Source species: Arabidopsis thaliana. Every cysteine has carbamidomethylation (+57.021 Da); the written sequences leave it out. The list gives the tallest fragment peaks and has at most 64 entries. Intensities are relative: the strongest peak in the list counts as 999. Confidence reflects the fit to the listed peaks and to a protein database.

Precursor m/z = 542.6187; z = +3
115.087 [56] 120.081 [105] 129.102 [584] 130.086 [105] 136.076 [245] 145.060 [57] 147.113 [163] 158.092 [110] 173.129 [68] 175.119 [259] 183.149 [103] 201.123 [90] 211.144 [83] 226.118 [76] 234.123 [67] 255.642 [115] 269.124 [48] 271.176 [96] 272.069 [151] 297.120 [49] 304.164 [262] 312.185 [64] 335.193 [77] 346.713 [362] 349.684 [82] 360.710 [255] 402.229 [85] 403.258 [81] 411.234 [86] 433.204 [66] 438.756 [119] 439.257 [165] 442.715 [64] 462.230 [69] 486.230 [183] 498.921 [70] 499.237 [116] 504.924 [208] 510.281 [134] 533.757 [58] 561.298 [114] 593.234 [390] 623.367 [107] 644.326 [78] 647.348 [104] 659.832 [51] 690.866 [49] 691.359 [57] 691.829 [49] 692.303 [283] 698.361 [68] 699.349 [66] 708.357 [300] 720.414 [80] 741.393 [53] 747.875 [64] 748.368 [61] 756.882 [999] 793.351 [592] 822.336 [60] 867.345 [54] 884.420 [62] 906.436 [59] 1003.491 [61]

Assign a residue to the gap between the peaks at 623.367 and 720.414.
The match is proline (P): gap 97.047, residue mass 97.053.

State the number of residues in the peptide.
Peptide length = 13 residues.

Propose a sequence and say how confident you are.
IPQRQPLTVCEER (prob. 0.99)

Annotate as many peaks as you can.
158.092 (y1-NH3), 173.129 (TV-CO internal), 175.119 (y1), 183.149 (a2), 201.123 (TV internal), 211.144 (b2), 226.118 (PQ internal), 297.120 (y4++), 304.164 (y2), 312.185 (b5++), 360.710 (b6++), 433.204 (y3), 504.924 (y12+++), 510.281 (PQRQ internal), 593.234 (y4), 623.367 (b5), 644.326 (y10++), 692.303 (y5), 699.349 (y11-H2O++), 708.357 (y11++), 720.414 (b6), 747.875 (y12-H2O++), 748.368 (y12-NH3++), 756.882 (y12++), 793.351 (y6), 906.436 (y7), 1003.491 (y8)